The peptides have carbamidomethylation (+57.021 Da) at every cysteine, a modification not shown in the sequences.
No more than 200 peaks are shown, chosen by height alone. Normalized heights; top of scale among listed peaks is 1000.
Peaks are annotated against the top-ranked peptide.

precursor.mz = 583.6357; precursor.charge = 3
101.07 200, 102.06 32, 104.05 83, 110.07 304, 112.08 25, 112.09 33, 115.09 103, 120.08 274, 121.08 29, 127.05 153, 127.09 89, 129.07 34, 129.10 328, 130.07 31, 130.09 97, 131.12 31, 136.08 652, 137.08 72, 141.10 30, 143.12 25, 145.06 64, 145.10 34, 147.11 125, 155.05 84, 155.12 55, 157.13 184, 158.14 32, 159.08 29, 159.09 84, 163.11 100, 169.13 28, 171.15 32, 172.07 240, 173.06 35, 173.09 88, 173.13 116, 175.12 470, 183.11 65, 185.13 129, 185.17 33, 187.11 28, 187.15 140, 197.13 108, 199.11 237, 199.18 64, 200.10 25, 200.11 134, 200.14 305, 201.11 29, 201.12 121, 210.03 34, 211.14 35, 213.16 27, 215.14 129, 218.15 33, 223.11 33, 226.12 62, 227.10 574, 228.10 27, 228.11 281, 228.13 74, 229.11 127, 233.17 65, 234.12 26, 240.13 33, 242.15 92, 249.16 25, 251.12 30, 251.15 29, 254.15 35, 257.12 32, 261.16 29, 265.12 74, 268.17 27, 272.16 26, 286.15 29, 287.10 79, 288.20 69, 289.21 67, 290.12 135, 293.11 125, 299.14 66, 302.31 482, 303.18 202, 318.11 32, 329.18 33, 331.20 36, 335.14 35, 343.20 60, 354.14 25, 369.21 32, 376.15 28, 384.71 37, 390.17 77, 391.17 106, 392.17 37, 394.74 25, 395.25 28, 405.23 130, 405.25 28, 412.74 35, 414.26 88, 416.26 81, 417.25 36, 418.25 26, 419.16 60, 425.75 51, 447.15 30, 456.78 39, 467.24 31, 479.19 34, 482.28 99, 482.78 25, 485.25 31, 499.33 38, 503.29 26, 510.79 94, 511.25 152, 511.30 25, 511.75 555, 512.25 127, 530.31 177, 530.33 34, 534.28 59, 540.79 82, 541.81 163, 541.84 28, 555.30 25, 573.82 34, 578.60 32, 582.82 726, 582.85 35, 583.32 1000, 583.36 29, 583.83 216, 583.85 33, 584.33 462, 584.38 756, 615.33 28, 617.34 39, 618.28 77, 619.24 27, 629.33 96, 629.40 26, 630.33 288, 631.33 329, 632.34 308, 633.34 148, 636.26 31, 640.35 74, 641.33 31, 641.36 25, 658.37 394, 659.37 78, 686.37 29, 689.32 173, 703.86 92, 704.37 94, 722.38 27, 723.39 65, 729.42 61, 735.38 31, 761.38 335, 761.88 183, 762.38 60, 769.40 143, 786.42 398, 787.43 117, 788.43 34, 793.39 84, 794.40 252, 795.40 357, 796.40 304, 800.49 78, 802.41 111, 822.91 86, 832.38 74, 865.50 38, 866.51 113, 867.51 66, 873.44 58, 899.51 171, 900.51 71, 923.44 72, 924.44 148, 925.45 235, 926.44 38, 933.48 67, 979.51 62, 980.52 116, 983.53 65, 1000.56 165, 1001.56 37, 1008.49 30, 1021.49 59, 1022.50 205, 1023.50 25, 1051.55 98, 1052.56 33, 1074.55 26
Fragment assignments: y1 +R (175.12); y2 +Q (303.18); y3 +L (416.26); y4 +N (530.31); y5 +Q (658.37); y6 +Q (786.42); y7 +L (899.51); y8 +T (1000.56); b2 +GN (172.07); b3 +Y (335.14); b6 +ETA (636.26); y2-NH3 (286.15); y5-NH3 (641.33); y6-NH3 (769.40); y8-NH3 (983.53); b2-NH3 (155.05); b3-NH3 (318.11); b4-NH3 (447.15); b6-NH3 (619.24); b8-H2O (832.38); TLQ internal (343.20); imm. Q (101.07); imm. E (102.06); imm. R-NH3 (112.09); imm. Y (136.08); imm. Y iso1 (137.08); y5 iso1 (659.37); y6 iso1 (787.43); y6 iso2 (788.43); y7 iso1 (900.51); y8 iso1 (1001.56)
Peptide: GNYETALTLQQNLQR
ID confidence: 90%
Molecular formula: C74H121N23O26
Calculated monoisotopic mass: 1747.8853 Da
Precursor mass error: -0.0 ppm
Share of listed intensity explained: 19%
Source protein: PIWIL3 (PIWIL3, E1B838)
Position in protein: 529-543
Organism: Bos taurus
Neutral mass: 1747.885 Da
Order not shown by the fragments: G1-N2, E4-A6

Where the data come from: The sample analysed here came from Bos taurus. Experimental condition: material: in vitro matured oocytes (pool of 200). Enzymatic digestion was performed using trypsin. Instrument = Q Exactive.